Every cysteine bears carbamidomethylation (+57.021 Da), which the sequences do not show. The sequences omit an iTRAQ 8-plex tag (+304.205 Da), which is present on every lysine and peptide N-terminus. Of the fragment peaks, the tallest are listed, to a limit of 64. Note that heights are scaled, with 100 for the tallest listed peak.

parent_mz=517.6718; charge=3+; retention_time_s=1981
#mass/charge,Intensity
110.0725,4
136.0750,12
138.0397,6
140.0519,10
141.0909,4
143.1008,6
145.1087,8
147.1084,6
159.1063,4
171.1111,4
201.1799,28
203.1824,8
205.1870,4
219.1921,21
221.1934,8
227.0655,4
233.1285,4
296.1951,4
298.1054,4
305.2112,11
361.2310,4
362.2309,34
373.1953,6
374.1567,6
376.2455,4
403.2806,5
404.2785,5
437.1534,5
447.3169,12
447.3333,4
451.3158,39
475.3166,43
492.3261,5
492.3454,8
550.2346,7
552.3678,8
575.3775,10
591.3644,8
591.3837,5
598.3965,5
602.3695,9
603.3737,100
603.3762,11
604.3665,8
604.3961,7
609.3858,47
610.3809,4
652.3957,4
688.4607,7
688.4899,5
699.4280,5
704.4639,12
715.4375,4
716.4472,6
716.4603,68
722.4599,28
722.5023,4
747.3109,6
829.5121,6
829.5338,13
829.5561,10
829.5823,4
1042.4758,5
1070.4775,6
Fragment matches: 716.46 b4+, 609.39 y3+, 475.32 b2+, 451.32 y1+, 362.23 b1+, 722.46 y4+, 829.53 b5+, 704.46 y4-H2O+, 447.32 a2+, 305.21 cleaved tag, 603.38 b3+, 575.38 a3+, 552.37 y2+, 688.46 a4+, 591.38 y3-H2O+, 699.43 b4-NH3+, 296.20 y3-H2O++, 171.11 internal-LG
Likeliest peptide: GLQLILGTK
Reliability: 0.99
Formula: C57[13C]14H127N17[15N]2O18; Calculated monoisotopic mass: 1550.0017 Da; Matched intensity: 47%; Neutral mass: 1549.994 Da

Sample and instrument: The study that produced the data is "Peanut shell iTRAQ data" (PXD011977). The sample was taken from Arachis hypogaea. Recorded for this sample: run type: fraction series; material: shell; extract: high-pH reversed-phase peptide fraction; itraq channels: mixed treatment conditions. The protein sample was treated with trypsin for digestion. Measurements were performed with TripleTOF 5600 as the instrument.